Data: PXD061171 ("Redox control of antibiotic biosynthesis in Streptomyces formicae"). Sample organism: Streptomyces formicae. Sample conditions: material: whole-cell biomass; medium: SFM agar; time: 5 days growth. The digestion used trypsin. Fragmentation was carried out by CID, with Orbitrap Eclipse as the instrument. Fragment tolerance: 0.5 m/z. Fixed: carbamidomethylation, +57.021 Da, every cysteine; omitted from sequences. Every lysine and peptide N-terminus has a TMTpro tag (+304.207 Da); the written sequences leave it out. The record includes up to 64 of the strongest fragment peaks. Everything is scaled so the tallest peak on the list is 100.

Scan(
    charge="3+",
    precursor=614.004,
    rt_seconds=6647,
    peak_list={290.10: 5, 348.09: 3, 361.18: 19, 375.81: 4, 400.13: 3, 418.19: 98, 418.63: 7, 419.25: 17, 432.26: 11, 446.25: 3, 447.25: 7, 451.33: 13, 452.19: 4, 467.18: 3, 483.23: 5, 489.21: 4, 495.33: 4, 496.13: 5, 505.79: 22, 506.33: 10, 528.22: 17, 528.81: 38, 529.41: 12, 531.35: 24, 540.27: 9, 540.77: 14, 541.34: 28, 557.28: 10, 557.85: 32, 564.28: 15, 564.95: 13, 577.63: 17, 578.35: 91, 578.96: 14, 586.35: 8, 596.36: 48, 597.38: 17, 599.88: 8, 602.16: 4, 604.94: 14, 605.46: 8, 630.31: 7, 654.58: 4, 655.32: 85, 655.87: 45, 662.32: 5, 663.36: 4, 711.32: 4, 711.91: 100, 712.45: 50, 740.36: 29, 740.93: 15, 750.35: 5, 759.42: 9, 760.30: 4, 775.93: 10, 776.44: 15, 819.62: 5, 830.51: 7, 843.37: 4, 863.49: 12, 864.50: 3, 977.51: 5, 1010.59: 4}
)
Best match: TLCALFAEVLGADR [90%]
Mods: only the fixed ones
Elemental formula: C75[13C]7H135N19[15N]2O24S
Theoretical neutral mass: 1838.9885 Da
Explained intensity: 41%
Bond coverage: 9 of 13
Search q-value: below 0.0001
Protein: Siderophore biosynthesis non-ribosomal peptide synthetase modules, Bacillibactin synthetase component F (KY5_0912, A0A291Q2E3)
Location: 981-994
Protein's organism: Streptomyces formicae
Residues the ladder does not order: T1-A4, D13-R14
Fragment ions: {"y2": 290.10, "y3": 361.18, "y4": 418.19, "y5": 531.35, "y6": 630.31, "y7": 759.42, "y8": 830.51, "y9": 977.51, "y9++": 489.21, "b4": 750.35, "b5": 863.49, "b6": 1010.59, "b7++": 541.34, "b9++": 655.32, "b10++": 711.91, "b11++": 740.36, "b12++": 775.93, "y4-H2O": 400.13, "y7 isotope": 760.30, "b5 isotope": 864.50}